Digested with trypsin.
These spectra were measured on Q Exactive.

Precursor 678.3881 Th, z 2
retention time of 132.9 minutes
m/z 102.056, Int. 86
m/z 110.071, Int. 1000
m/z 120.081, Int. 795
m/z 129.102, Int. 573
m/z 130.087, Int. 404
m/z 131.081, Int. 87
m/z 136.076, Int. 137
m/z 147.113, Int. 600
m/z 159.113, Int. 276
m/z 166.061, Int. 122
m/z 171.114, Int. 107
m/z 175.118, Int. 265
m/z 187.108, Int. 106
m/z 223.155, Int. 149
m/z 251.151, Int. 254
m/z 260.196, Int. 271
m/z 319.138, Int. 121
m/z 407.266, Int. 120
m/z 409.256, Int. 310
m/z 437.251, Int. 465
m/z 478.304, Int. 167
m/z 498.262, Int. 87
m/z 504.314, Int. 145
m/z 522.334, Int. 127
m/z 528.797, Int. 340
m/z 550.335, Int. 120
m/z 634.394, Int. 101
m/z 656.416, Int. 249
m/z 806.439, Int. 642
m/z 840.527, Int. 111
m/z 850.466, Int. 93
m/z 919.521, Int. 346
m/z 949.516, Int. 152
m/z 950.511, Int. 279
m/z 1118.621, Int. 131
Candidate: VSLHIGDGVAFLK (near certain, 99%)
Calculated monoisotopic mass: 1354.7609 Da
Cleavages seen: 9 of 12
Measured neutral mass: 1354.762 Da
Assigned peaks:
110.071 imm(H)
120.081 imm(F)
129.102 y1-H2O
130.087 y1-NH3
147.113 y1
159.113 a2
171.114 int. IG
187.108 b2
223.155 int. LH-CO
251.151 int. LH
260.196 y2
407.266 y3
409.256 a4
437.251 b4
478.304 y4
528.797 y10²⁺
550.335 b5
634.394 y6
806.439 y8
919.521 y9
949.516 b10